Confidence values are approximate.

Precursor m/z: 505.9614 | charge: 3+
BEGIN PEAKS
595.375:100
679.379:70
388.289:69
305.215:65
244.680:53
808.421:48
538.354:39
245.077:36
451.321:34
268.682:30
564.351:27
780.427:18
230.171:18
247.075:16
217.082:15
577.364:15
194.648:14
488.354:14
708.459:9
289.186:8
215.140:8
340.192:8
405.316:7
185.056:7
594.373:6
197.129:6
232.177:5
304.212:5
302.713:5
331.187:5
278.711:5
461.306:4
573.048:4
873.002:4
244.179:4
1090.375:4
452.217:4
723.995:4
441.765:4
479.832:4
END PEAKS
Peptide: K[TMTpro]MDELGSK[TMTpro]
Estimated probability: 90%
Next best: n/a
Modified residues: a TMTpro tag on K1 and a TMTpro tag on K8; Calculated monoisotopic mass: 1514.8624 Da; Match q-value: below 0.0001; Taxon: Mus musculus; Observed mass: 1514.862 Da
Fragment matches:
451.321	y1
538.354	y2
595.375	y3
708.459	y4
564.351	b2
679.379	b3
340.192	b3²⁺
808.421	b4
577.364	y3-H2O
289.186	y3-H2O²⁺
331.187	b3-H2O²⁺
405.316	a1
780.427	a4
217.082	internal DE-CO
245.077	internal DE
247.075	internal MD
305.215	intact tag

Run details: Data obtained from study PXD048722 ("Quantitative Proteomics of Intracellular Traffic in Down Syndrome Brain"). Taxon: Mus musculus. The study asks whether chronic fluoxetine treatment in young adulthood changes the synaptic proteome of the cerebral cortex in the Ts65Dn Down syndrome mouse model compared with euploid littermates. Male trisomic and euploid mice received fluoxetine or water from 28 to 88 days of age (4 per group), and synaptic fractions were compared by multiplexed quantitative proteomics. Recorded for this sample: strain: Ts65Dn x B6C3F1 offspring; material: cerebral cortex synaptic fraction; extract: Triton-insoluble synaptic fraction. Enzyme: trypsin. The instrument in this experiment was Orbitrap Fusion.